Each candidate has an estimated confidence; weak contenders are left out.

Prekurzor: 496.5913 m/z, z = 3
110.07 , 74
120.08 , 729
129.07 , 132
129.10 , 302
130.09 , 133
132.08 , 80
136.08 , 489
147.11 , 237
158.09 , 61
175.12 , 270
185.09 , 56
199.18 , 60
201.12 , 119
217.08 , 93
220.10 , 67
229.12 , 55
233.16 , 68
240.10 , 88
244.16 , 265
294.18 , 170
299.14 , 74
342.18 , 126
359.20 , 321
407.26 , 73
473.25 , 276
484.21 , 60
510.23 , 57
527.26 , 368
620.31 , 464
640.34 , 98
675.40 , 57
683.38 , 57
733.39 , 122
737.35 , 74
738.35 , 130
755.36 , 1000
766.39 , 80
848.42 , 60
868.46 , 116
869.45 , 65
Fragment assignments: 175.12 y1 +R, 359.20 y3 +PS, 473.25 y4 +N, 620.31 y5 +F, 733.39 y6 +I, 848.42 y7 +D, 527.26 b5, 640.34 b6 +L, 755.36 b7 +D, 158.09 y1-17, 342.18 y3-17, 510.23 b5-17, 737.35 b7-18, 185.09 int(PS), 201.12 int(DL-28), 229.12 int(DL), 120.08 immonium F
What it could be: {"RPSADLDIFNPSR": "confident, 99%"}
Precursor mass error: -0.5 ppm; Bond coverage: 7 of 12; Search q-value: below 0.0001; Stretches of unproven order: R1-D5, P11-S12

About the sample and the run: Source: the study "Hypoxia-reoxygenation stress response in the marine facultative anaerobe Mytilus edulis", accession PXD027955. Material from Mytilus edulis was analysed. The sample was digested using trypsin. Spectra were acquired on Q Exactive.